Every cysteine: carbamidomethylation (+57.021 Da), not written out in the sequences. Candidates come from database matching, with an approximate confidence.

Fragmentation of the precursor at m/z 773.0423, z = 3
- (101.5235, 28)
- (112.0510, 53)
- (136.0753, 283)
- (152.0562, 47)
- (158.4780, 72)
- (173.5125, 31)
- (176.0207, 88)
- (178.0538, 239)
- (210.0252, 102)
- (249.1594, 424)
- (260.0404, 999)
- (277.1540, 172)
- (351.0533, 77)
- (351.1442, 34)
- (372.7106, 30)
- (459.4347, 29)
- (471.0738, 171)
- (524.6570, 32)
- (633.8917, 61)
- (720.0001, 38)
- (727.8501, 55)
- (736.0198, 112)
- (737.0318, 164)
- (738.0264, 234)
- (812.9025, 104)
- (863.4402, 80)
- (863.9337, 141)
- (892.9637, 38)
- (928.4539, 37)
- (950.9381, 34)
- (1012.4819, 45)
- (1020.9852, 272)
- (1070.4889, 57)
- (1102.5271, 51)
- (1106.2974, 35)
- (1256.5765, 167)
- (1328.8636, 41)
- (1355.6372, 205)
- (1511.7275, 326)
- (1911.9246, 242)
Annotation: 1070.4889 y10 | 1256.5765 y12 +GE | 1355.6372 y13 +V | 727.8501 y14^2+ +V | 1511.7275 y15 +G | 812.9025 y16^2+ +L | 863.4402 y17^2+ +T | 1911.9246 y19 +GE | 1020.9852 y20^2+ +E | 1102.5271 y21^2+ +Y | 277.1540 b2 +LY | 1012.4819 y20-NH3^2+ | 249.1594 a2 | 136.0753 immonium Y
Suggested sequence: LYEGETLGVVGESGCGKSTFAR, highly likely, 90%
Mods: only the fixed ones
Elemental formula: C99H157N27O35S
Share of listed intensity explained: 46%
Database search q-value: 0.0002
Protein's organism: Escherichia coli
Precursor neutral mass: 2316.105 Da
Stretches of unproven order: G4-E5, G11-E12, S13-R22

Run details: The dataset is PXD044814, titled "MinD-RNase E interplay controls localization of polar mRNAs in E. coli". The sample was prepared from Escherichia coli. Sample details: strain: chi1488 (minicell-producing); material: minicells (cell poles); extract: anti-GFP pull-down of MS2-GFP-bound RNA, on-bead tryptic digest. Proteins were proteolysed with trypsin. The experiment used Q Exactive Plus as its mass spectrometer. Multiply charged fragments may be listed at their singly charged m/z, since the data were charge-deconvoluted.